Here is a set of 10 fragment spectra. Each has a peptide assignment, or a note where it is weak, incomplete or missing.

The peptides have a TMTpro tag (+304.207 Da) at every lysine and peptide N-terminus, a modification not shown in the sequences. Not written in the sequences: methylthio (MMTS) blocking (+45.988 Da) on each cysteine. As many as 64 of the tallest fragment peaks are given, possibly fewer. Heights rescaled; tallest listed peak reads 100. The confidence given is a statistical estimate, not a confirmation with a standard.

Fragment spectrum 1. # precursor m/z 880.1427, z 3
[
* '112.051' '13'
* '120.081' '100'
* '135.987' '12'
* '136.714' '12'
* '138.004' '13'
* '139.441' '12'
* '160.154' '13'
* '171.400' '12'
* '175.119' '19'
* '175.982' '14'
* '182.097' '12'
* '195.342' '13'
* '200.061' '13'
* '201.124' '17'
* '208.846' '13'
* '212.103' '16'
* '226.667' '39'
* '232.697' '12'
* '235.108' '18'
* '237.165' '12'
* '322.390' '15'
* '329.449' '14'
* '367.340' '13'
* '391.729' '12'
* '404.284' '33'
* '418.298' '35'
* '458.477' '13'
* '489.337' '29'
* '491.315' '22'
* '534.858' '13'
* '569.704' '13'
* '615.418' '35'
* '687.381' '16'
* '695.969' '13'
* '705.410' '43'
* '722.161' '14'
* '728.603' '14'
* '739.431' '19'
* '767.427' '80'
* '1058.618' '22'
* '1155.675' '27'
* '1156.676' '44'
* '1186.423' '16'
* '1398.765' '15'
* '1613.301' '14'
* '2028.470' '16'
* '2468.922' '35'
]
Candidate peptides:
  LATDSTFSLDQPGGTLDLTLIR	90%
Mass error: -4.7 ppm
Share of listed intensity explained: 33%
From protein: Transcription intermediary factor 1-beta (TRIM28, Q13263)
Annotation: 175.12 is y(1), 615.42 is y(5), 1058.62 is y(10), 1155.68 is y(11), 1398.77 is y(13), 418.30 is b(1), 489.34 is b(2), 705.41 is b(4), 212.10 is internal-PGG, 120.08 is immonium F

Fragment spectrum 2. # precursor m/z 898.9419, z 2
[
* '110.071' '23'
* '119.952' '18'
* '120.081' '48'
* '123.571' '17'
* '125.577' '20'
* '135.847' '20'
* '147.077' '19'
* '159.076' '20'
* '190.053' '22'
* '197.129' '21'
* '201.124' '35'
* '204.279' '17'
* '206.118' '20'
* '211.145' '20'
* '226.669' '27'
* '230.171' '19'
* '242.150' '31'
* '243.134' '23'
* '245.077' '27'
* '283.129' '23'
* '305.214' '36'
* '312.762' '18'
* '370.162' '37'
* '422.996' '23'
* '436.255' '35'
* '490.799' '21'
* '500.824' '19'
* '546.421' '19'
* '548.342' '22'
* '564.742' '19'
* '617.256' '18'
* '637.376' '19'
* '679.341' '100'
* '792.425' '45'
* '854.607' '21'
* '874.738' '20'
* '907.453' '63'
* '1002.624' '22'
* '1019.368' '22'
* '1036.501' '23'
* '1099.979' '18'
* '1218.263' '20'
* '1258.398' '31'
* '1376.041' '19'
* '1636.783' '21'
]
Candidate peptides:
  MQDLDEDATLTQL	75%
Annotation: 436.26 is b(1), 679.34 is b(3), 792.43 is b(4), 907.45 is b(5), 1036.50 is b(6), 242.15 is y(2)-H2O, 243.13 is y(2)-NH3, 305.21 is cleaved tag

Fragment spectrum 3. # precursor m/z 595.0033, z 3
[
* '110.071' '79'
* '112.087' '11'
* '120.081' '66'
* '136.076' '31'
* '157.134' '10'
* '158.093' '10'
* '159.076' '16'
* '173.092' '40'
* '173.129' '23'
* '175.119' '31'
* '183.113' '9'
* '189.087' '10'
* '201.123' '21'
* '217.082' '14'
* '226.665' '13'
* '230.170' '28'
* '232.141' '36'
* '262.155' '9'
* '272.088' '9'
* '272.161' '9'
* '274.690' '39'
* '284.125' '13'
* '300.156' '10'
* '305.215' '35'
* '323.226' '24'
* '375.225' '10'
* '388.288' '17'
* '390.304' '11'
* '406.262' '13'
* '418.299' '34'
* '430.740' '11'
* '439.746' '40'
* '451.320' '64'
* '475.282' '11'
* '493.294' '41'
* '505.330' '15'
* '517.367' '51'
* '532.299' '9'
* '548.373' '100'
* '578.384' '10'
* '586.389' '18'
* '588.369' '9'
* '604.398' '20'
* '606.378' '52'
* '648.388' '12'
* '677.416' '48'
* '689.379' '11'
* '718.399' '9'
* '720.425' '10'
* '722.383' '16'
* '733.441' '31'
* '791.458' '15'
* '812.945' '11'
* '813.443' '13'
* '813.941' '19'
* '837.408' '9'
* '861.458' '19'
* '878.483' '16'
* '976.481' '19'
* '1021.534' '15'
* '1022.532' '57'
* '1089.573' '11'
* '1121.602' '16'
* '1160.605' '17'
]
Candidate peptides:
  TSLALDESLFR[Methyl]GR	85%
Mass error: -4.5 ppm
Share of listed intensity explained: 38%
Annotation: 175.12 is y(1), 232.14 is y(2), 375.23 is y(6)^2+, 878.48 is y(7), 439.75 is y(7)^2+, 689.38 is y(12)^2+, 406.26 is b(1), 493.29 is b(2), 606.38 is b(3), 677.42 is b(4), 1121.60 is b(8), 158.09 is y(1)-NH3, 532.30 is y(4)-NH3, 861.46 is y(7)-NH3, 430.74 is y(7)-H2O^2+, 976.48 is y(8)-NH3, 1089.57 is y(9)-NH3, 1160.61 is y(10)-NH3, 475.28 is b(2)-H2O, 588.37 is b(3)-H2O, 578.38 is a(3), 272.16 is internal-SLA, 300.16 is internal-ALD, 112.09 is immonium R-NH3, 120.08 is immonium F, 305.22 is cleaved tag

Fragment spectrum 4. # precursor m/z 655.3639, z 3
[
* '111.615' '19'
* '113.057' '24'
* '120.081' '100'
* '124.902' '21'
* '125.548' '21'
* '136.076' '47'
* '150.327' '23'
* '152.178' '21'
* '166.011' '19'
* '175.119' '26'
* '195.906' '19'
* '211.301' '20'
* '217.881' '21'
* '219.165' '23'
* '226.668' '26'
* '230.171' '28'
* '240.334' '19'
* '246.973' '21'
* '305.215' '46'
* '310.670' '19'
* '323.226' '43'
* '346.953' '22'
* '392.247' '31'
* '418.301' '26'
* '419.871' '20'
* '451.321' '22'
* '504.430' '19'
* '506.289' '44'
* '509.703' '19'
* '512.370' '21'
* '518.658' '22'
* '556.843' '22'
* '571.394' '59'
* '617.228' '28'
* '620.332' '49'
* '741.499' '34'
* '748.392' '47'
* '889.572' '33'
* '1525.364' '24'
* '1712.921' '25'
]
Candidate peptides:
  SNNAGVDNFGLGLLLR	90%
Mass error: -5.7 ppm
Share of listed intensity explained: 37%
From protein: Succinyl-CoA:3-ketoacid coenzyme A transferase 1, mitochondrial (OXCT1, P55809)
Annotation: 175.12 is y(1), 571.39 is y(5), 741.50 is y(7), 392.25 is b(1), 506.29 is b(2), 620.33 is b(3), 748.39 is b(5), 120.08 is immonium F, 305.22 is cleaved tag

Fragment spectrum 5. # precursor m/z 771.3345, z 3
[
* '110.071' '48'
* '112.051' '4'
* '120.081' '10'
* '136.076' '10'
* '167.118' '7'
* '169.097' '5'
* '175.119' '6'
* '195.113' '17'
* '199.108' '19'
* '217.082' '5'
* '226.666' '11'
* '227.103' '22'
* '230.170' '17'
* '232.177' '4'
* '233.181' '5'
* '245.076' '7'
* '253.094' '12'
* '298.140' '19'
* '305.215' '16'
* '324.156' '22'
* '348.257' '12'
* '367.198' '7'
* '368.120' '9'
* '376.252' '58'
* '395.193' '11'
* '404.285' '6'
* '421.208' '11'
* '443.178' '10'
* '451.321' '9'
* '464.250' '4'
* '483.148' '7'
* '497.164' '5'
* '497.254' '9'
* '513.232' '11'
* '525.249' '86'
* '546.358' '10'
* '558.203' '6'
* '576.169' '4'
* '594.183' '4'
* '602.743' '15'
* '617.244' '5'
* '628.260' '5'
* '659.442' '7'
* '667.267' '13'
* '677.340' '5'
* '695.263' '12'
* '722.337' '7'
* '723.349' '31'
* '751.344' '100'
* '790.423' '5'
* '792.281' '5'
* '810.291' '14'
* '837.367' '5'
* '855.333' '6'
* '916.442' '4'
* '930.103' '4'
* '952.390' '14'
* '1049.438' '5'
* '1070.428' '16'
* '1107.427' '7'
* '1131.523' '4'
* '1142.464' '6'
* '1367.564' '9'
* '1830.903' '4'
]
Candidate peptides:
  ACPEPPPEAPTEDDHDEL	90%
Mass error: -5.6 ppm
Share of listed intensity explained: 71%
From protein: Glucosidase 2 subunit beta (PRKCSH, P14314)
Annotation: 513.23 is y(4), 628.26 is y(5), 1070.43 is y(9), 1367.56 is y(12), 376.25 is b(1), 525.25 is b(2), 751.34 is b(4), 348.26 is a(1), 497.25 is a(2), 723.35 is a(4), 167.12 is internal-PP-CO, 169.10 is internal-AP, 195.11 is internal-PP, 199.11 is internal-PT, 217.08 is internal-ED-CO, 227.10 is internal-PE, 245.08 is internal-ED, 253.09 is internal-DH, 298.14 is internal-PEA, 324.16 is internal-PEP, 368.12 is internal-DDH, 395.19 is internal-PPEA, 421.21 is internal-PEPP, 443.18 is internal-PTED, 483.15 is internal-DDHD, 497.16 is internal-EDDH, 558.20 is internal-PTEDD, 695.26 is internal-PTEDDH, 110.07 is immonium H, 305.22 is cleaved tag

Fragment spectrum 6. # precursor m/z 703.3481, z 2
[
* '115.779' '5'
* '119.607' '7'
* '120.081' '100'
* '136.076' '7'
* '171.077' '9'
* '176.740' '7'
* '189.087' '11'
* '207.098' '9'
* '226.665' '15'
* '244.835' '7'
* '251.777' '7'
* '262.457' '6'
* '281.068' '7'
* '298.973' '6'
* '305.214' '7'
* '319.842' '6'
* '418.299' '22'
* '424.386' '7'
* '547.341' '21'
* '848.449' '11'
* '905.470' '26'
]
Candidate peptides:
  LEWDGFFST	99%
Mass error: -5.0 ppm
Share of listed intensity explained: 69%
From protein: DNA (cytosine-5)-methyltransferase 1 (DNMT1, P26358)
Annotation: 207.10 is y(2), 418.30 is b(1), 547.34 is b(2), 848.45 is b(4), 905.47 is b(5), 189.09 is y(2)-H2O, 120.08 is immonium F, 305.21 is cleaved tag

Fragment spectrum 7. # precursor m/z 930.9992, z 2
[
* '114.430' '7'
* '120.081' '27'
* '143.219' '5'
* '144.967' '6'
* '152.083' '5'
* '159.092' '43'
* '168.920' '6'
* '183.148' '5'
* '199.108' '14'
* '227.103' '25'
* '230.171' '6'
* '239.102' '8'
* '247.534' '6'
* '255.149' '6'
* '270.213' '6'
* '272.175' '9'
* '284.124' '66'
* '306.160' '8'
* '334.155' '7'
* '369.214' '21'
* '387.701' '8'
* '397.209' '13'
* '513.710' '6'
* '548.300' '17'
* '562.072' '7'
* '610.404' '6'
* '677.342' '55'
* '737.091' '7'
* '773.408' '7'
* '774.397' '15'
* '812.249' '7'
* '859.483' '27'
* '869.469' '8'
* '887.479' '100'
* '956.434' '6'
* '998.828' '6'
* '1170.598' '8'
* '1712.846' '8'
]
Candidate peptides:
  GGEEPLPEGLFWLL	75%
Annotation: 548.30 is b(3), 677.34 is b(4), 774.40 is b(5), 887.48 is b(6), 1170.60 is b(9), 869.47 is b(6)-H2O, 859.48 is a(6), 199.11 is internal-EP-CO, 227.10 is internal-EP, 284.12 is internal-PEG, 306.16 is internal-FW-CO, 334.16 is internal-FW, 397.21 is internal-LPEG, 120.08 is immonium F, 159.09 is immonium W

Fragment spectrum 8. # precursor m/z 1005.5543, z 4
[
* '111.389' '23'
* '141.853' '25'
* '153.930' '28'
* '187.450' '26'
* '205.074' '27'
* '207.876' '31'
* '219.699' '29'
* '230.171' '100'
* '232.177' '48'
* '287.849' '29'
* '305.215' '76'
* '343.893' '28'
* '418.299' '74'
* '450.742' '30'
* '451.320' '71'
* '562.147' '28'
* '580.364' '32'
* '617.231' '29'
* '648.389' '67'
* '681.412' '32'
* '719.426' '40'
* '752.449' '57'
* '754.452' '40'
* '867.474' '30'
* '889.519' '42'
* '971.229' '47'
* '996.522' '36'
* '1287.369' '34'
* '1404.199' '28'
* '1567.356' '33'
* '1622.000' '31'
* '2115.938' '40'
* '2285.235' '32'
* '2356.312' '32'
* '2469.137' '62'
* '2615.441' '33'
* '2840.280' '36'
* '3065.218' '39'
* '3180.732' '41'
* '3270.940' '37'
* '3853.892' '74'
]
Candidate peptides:
  ITEAPASEKEIVEVKEENIEDATEK selected as M+1	75%
  ITEAPASEKEIVEVKEEN[Deamidated]IEDATEK	10%
From protein: High mobility group nucleosome-binding domain-containing protein 5 (HMGN5, P82970)
Annotation (best match): 451.32 is y(1), 580.36 is y(2), 681.41 is y(3), 752.45 is y(4), 867.47 is y(5), 996.52 is y(6), 418.30 is b(1), 648.39 is b(3), 719.43 is b(4), 889.52 is b(11)^2+, 305.22 is cleaved tag

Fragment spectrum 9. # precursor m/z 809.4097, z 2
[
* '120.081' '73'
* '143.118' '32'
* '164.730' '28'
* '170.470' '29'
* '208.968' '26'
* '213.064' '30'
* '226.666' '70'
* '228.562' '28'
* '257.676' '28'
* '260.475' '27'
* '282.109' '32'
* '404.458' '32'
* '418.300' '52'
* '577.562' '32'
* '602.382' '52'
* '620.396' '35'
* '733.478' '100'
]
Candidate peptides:
  LTTLPSDFCGLT	70%
Annotation: 418.30 is b(1), 620.40 is b(3), 733.48 is b(4), 602.38 is b(3)-H2O, 120.08 is immonium F

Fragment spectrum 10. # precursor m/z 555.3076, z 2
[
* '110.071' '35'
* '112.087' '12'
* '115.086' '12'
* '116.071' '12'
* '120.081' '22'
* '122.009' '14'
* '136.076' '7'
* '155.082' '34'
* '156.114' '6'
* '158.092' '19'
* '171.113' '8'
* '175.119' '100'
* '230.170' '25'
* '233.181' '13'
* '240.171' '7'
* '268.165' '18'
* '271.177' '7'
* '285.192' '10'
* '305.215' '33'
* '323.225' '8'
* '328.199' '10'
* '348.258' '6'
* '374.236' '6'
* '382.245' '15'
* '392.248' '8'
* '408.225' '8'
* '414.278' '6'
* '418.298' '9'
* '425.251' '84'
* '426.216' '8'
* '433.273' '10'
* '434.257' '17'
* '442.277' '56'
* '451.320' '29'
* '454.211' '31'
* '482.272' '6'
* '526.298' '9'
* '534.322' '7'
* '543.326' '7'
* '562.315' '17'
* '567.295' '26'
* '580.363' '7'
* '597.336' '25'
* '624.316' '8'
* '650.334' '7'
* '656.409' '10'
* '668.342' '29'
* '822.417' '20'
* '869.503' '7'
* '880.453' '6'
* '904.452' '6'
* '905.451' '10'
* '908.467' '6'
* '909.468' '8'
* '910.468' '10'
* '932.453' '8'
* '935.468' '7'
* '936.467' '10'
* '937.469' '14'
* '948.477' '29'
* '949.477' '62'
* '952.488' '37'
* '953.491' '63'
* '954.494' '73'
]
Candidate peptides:
  CLTPGIR	98%
Mass error: -4.6 ppm
Share of listed intensity explained: 39%
From protein: Treacle protein (TCOF1, Q13428)
Annotation: 175.12 is y(1), 442.28 is y(4), 543.33 is y(5), 656.41 is y(6), 454.21 is b(1), 567.30 is b(2), 668.34 is b(3), 822.42 is b(5), 158.09 is y(1)-NH3, 271.18 is y(2)-NH3, 328.20 is y(3)-NH3, 425.25 is y(4)-NH3, 526.30 is y(5)-NH3, 650.33 is b(3)-H2O, 426.22 is a(1), 268.17 is internal-PGI, 112.09 is immonium R-NH3, 305.22 is cleaved tag

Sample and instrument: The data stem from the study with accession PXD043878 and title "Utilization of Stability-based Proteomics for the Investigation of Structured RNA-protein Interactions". Derived from Homo sapiens. Conditions of this sample: strain: LNCaP; material: nuclear lysate. Digestion: trypsin. MS instrument: Orbitrap Exploris 480 | fragmentation: HCD.